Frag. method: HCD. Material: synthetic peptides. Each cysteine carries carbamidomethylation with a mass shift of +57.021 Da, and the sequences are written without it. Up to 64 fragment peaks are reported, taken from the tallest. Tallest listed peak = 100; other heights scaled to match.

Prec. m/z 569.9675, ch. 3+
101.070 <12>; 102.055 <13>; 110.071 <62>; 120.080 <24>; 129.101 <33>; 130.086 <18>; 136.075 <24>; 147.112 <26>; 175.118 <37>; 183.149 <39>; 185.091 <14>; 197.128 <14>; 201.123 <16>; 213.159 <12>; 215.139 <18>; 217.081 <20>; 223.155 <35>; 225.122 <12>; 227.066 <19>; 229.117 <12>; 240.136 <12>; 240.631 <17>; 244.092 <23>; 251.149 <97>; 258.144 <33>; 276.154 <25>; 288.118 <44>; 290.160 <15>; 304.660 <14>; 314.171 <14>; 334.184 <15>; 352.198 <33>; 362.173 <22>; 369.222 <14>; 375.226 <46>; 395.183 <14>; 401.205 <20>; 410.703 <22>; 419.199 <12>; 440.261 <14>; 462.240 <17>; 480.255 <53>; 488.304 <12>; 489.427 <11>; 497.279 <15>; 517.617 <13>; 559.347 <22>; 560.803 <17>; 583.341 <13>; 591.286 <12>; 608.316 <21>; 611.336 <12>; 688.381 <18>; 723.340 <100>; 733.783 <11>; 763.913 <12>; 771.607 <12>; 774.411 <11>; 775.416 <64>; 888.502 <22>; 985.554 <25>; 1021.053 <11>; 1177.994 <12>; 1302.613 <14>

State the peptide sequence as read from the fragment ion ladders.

For the precursor at m/z 569.9675 in charge state 3+, the neutral mass is 1706.881 Da.

From a start of water plus a proton (19.018), the y ions read from the C-terminal end:
y1 147.112: +128.094 = K
y2 276.154: +129.042 = E
y3 375.226: +99.072 = V
y4 488.304: +113.078 = L/I
y5 559.347: +71.043 = A
y6 688.381: +129.034 = E
y7 775.416: +87.035 = S
y8 888.502: +113.086 = L/I
y9 985.554: +97.052 = P
Spacing between the final y ion and MH+: 722.33 = an open gap

b ladder as read from the N-terminus, with a proton (1.007) as the base:
b2 251.149: +250.142 = a gap (could be H + L/I, in either order)
b3 352.198: +101.049 = T
b4 480.255: +128.057 = Q
b5 608.316: +128.061 = Q
b6 723.340: +115.024 = D

Reading, N- to C-terminus: [gap 250.142]TQQDPLSEALVEK (unresolved stretches are given as masses). I and L are not distinguished.

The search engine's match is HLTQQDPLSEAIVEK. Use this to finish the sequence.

Gap 250.142 -> HL (250.143)
The peptide's calculated mass is 1706.884 Da.

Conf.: 99%
Annotation:
723.340,b6+
251.149,b2+
775.416,y7+
110.071,imm(H)
480.255,b4+
375.226,y3+
288.118,internal SEA
223.155,a2+
129.101,y1-H2O+
258.144,y2-H2O+
352.198,b3+
147.112,y1+
985.554,y9+
276.154,y2+
244.092,internal QD
888.502,y8+
410.703,b7++
362.173,b6++
559.347,y5+
608.316,b5+
401.205,internal LSEA
217.081,internal SE
215.139,internal LT
688.381,y6+
130.086,y1-NH3+
462.240,b4-H2O+
240.631,b4++
201.123,internal LS
334.184,b3-H2O+
197.128,internal LT-H2O
314.171,internal EAI
304.660,b5++
102.055,imm(E)
591.286,b5-NH3+
611.336,internal PLSEAI
488.304,y4+
213.159,internal IV
101.070,imm(Q)
229.117,internal VE